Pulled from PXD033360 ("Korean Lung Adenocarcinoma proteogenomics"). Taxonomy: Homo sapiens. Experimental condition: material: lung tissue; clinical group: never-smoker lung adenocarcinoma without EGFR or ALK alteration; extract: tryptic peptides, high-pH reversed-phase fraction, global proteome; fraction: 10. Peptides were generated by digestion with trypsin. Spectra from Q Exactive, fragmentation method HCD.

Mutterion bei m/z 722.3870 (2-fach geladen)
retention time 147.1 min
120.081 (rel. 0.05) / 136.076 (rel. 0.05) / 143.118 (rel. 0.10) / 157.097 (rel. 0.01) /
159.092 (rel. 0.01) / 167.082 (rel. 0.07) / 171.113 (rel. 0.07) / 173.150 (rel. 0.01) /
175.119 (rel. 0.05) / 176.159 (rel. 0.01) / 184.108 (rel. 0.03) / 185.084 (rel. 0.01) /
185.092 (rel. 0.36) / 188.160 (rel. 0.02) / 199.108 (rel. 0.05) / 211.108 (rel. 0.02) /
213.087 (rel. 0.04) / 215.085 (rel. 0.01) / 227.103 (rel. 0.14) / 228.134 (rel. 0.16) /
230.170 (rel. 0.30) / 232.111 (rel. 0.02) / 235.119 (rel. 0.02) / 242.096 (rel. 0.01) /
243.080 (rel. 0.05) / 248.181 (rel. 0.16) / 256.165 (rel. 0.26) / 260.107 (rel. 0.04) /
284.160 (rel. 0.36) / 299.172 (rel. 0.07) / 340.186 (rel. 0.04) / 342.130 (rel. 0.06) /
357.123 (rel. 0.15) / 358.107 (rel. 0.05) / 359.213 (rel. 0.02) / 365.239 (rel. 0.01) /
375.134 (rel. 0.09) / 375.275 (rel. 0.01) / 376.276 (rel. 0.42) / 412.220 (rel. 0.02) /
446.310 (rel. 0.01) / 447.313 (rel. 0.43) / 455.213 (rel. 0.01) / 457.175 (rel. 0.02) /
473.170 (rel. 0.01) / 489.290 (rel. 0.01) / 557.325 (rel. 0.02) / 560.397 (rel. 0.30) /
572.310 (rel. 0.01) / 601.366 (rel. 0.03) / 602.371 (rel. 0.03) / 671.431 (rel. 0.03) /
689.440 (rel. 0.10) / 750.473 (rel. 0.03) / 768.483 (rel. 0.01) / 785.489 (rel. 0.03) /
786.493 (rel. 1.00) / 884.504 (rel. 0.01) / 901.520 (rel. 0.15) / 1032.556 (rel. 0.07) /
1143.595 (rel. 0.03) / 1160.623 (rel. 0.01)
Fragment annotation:
143.12  int. AV-CO
157.10  a2
167.08  b2-H2O
171.11  int. AV
185.09  b2
199.11  int. PE-CO
213.09  int. DP
227.10  int. PE
228.13  int. VQ
230.17  intact tag
232.11  int. QM-CO
256.17  a3
260.11  int. QM
284.16  b3
299.17  int. AVQ
340.19  int. PEL
342.13  int. DPE
375.13  int. QMD
376.28  y1
412.22  b4
447.31  y2
455.21  int. DPEL
473.17  int. MDPE
560.40  y3
671.43  y4-H2O
689.44  y4
768.48  y5-H2O
786.49  y5
901.52  y6
1032.56  y7
1143.60  y8-NH3
1160.62  y8
Match: [Acetyl]-AAVQMDPELAK[TMT6plex]
ID confidence: 99%
PTMs: acetylation on the N-terminus and a TMT 6/10/11-plex tag on K11; Chemical formula: C60[13C]4H107N14[15N]O20S; Mass error: -3.3 ppm; Share of listed intensity explained: 83%; Cleavages seen: 9 of 10; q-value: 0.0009; Source protein: Protein AAR2 homolog (AAR2, Q9Y312); Location: 2-12